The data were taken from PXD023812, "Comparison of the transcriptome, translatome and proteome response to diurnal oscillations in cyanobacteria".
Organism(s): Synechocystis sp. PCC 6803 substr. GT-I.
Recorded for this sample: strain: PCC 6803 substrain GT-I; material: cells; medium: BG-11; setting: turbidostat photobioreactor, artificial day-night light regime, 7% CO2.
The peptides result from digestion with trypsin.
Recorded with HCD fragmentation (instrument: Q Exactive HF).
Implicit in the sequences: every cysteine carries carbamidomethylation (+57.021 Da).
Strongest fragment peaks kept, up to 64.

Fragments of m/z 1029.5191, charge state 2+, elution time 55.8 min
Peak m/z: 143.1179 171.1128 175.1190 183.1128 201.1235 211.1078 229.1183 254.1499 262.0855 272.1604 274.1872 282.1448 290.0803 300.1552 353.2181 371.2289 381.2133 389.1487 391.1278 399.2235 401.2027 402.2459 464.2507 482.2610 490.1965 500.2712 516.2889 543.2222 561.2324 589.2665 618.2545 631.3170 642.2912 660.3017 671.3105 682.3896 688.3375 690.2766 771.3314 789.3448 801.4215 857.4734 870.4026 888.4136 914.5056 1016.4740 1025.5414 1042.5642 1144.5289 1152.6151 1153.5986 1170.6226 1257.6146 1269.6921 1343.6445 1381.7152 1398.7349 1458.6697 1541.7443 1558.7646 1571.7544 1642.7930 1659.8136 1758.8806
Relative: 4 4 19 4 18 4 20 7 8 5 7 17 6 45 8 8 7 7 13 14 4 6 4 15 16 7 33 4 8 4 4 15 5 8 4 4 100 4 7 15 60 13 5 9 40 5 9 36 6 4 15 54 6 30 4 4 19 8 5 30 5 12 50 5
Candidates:
1. EVAVTCEVQQLLGDNQVR [near certain, 99%]
Modified residues: only the fixed ones; Calculated monoisotopic mass: 2057.0212 Da; Precursor mass error: +1.2 ppm; Matched intensity: 91%; Backbone bonds with an ion: 16 of 17; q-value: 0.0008; Termini: one end was not made by the enzyme; Stretches of unproven order: E1-V2
Marked peaks: internal VA-CO (143.1179), internal VA (171.1128), y1 (175.1190), a2 (201.1235), b2-H2O (211.1078), b2 (229.1183), internal TC (262.0855), a3 (272.1604), y2 (274.1872), b3-H2O (282.1448), internal CE (290.0803), b3 (300.1552), a4 (371.2289), b4-H2O (381.2133), internal CEV (389.1487), internal TCE (391.1278), b4 (399.2235), y3 (402.2459), b5-H2O (482.2610), internal VTCE (490.1965), b5 (500.2712), y4 (516.2889), y5 (631.3170), b6-H2O (642.2912), b6 (660.3017), y6-NH3 (671.3105), y6 (688.3375), b7-H2O (771.3314), b7 (789.3448), y7 (801.4215), b8-H2O (870.4026), b8 (888.4136), y8 (914.5056), b9 (1016.4740), y9-NH3 (1025.5414), y9 (1042.5642), b10 (1144.5289), y10-H2O (1152.6151), y10-NH3 (1153.5986), y10 (1170.6226), b11 (1257.6146), y11 (1269.6921), y12-NH3 (1381.7152), y12 (1398.7349), y13-NH3 (1541.7443), y13 (1558.7646), y14-NH3 (1642.7930), y14 (1659.8136), y15 (1758.8806)